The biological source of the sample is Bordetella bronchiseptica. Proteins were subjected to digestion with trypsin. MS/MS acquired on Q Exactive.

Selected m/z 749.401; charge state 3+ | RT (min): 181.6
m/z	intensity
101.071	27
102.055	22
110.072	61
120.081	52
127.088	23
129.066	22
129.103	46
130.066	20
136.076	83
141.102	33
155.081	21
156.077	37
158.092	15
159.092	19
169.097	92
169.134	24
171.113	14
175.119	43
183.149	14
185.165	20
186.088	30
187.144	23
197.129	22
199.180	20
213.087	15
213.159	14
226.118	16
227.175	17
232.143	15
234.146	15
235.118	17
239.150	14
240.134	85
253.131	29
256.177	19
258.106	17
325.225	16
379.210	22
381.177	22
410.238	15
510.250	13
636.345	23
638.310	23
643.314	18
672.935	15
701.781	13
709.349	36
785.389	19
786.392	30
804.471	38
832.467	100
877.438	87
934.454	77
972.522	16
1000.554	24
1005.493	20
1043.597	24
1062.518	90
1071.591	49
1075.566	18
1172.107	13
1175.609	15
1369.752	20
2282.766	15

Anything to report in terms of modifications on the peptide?
None to report.

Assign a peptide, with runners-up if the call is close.
VRPPGEPVPAALGAGPAAQMFGR - confident, 99%

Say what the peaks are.
imm Q	101.07
imm E	102.06
imm F	120.08
y1-NH3	158.09
y1	175.12
internal GAG	186.09
internal AGP	226.12
y2	232.14
b2-NH3	239.15
internal PAA	240.13
b2	256.18
y3	379.21
internal PPGE	381.18
internal PAALG	410.24
y4	510.25
b6	636.35
y5	638.31
y6	709.35
a8	804.47
b8	832.47
y8	877.44
y9	934.45
b10	1000.55
y10	1005.49
a11	1043.60
y11	1062.52
b11	1071.59
y12	1175.61
b15	1369.75